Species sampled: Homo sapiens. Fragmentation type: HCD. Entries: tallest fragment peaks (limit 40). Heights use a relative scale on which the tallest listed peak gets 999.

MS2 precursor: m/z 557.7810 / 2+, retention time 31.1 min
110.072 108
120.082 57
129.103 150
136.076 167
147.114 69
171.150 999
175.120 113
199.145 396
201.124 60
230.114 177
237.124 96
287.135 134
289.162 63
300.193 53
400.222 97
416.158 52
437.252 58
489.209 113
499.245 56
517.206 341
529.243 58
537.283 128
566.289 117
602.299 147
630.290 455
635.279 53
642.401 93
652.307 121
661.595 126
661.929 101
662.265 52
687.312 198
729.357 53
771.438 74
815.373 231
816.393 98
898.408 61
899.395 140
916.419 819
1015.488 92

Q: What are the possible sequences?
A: VVTYDHIGPN - confident, 99%

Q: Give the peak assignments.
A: y2 +PN at 230.114 | y3 +G at 287.135 | y4 +I at 400.222 | y5 +H at 537.283 | y6 +D at 652.307 | y7 +Y at 815.373 | y8 +T at 916.419 | y9 +V at 1015.488 | b2 +VV at 199.145 | b3 +T at 300.193 | y6-NH3 at 635.279 | y8-H2O at 898.408 | y8-NH3 at 899.395 | y9-H2O^2 at 499.245 | a2 at 171.150 | int. VT at 201.124 | int. YDH at 416.158 | int. TYDH at 517.206 | int. YDHI at 529.243 | immonium H at 110.072 | immonium Y at 136.076